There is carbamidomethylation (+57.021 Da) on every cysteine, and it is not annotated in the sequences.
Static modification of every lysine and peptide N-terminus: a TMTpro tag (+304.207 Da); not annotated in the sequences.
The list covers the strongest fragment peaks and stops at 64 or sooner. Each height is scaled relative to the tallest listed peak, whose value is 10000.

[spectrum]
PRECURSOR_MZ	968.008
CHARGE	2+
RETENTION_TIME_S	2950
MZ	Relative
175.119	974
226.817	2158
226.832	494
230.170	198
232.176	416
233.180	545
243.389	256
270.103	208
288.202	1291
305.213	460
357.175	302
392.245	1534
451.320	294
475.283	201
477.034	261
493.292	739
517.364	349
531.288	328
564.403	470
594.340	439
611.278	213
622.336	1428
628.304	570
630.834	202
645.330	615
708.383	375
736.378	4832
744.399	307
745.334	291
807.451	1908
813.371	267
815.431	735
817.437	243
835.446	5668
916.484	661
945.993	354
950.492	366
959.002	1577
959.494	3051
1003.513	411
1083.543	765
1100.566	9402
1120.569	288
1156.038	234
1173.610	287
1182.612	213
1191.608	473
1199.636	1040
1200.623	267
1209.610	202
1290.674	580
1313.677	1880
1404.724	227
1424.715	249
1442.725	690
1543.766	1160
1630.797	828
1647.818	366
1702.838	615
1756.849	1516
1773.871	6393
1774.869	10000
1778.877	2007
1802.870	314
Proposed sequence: STENVPSTAVNNELR
How sure: almost certain, 99%
Mods: only the fixed ones
Calculated monoisotopic mass: 1934.0030 Da
Bonds covered: 13 of 14
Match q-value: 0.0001
Neutral mass: 1934.001 Da
Order not fixed by the main ion series: N12-E13
Interpreted peaks:
m/z 175.119: y1
m/z 288.202: y2
m/z 531.288: y4
m/z 645.330: y5
m/z 744.399: y6
m/z 815.431: y7
m/z 916.484: y8
m/z 1003.513: y9
m/z 1100.566: y10
m/z 1199.636: y11
m/z 1313.677: y12
m/z 1442.725: y13
m/z 1543.766: y14
m/z 392.245: b1
m/z 493.292: b2
m/z 622.336: b3
m/z 736.378: b4
m/z 835.446: b5
m/z 1120.569: b8
m/z 1191.608: b9
m/z 1290.674: b10
m/z 1404.724: b11
m/z 1647.818: b13
m/z 628.304: y5-NH3
m/z 1083.543: y10-NH3
m/z 1182.612: y11-NH3
m/z 1424.715: y13-H2O
m/z 475.283: b2-H2O
m/z 817.437: b5-H2O
m/z 1173.610: b9-H2O
m/z 1630.797: b13-NH3
m/z 594.340: a3
m/z 708.383: a4
m/z 807.451: a5
m/z 959.002: parent-H2O^2
m/z 959.494: parent-NH3^2
m/z 357.175: int NEL
m/z 305.213: whole tag

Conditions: Proteolysis: trypsin. The experiment used Orbitrap Fusion Lumos as its mass spectrometer.